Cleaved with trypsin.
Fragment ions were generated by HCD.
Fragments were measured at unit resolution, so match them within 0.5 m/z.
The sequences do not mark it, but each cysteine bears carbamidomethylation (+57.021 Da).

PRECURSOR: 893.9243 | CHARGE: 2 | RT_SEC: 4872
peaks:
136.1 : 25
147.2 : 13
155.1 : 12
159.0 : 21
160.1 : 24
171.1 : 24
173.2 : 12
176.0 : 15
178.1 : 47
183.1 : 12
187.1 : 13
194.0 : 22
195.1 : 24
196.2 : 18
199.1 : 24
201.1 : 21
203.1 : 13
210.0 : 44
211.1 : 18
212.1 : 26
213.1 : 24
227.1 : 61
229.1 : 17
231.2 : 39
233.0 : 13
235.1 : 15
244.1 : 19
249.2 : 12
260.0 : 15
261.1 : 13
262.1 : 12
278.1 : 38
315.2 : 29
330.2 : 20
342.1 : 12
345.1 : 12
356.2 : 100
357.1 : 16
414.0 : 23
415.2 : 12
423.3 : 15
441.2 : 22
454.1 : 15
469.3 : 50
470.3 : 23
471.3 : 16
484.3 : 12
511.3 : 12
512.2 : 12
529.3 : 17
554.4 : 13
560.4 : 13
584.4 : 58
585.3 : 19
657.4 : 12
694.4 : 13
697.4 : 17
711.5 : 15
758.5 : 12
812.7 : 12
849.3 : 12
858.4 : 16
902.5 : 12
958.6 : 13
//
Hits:
1. GNEDIM[Oxidation]VTVIPEEIDP (60%)
2. other (40%)
Observed mass: 1785.834 Da
Interpreted peaks: 231.2 y2; 529.3 b5; 155.1 b2-NH3; 511.3 b5-H2O; 512.2 b5-NH3; 858.4 b8-H2O